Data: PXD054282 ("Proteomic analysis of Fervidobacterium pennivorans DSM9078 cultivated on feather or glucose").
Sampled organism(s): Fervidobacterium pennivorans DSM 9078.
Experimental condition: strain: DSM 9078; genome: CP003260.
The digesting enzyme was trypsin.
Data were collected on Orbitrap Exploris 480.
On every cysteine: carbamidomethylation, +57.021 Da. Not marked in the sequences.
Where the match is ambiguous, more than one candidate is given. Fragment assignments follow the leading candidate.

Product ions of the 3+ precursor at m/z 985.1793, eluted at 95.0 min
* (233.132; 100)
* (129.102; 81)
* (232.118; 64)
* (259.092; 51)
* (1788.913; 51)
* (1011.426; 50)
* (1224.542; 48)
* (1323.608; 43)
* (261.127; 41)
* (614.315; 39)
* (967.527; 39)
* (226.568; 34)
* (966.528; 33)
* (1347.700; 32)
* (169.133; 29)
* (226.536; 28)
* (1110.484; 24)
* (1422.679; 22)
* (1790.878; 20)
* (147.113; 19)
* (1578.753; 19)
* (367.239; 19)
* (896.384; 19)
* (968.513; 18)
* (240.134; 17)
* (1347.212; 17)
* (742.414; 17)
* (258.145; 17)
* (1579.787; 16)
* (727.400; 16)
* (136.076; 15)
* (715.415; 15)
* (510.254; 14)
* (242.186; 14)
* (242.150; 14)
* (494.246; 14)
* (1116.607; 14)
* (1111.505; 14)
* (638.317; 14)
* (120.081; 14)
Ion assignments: 147.11 (y1+ +K), 510.25 (y4+ +FSE), 638.32 (y5+ +Q), 896.38 (y7+ +EE), 1011.43 (y8+ +D), 1110.48 (y9+ +V), 1224.54 (y10+ +N), 1323.61 (y11+ +V), 1422.68 (y12+ +V), 1578.75 (y14+ +GV), 1788.91 (y16+ +PI), 1116.61 (y20++), 1347.21 (y25++), 261.13 (b2+ +M[Oxidation]L), 129.10 (y1-H2O+), 258.15 (y2-H2O+), 233.13 (a2+), 242.19 (internal LK), 259.09 (internal EE), 120.08 (immonium F)
Rank 1: M[Oxidation]LGGFSLTTLKPIGVVVNVDEEQFSEK (99%)
Modified residues: oxidation on M1
Calculated monoisotopic mass: 2952.5154 Da
Error: +0.2 ppm
Intensity explained: 58%
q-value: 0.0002
Taxon: Fervidobacterium pennivorans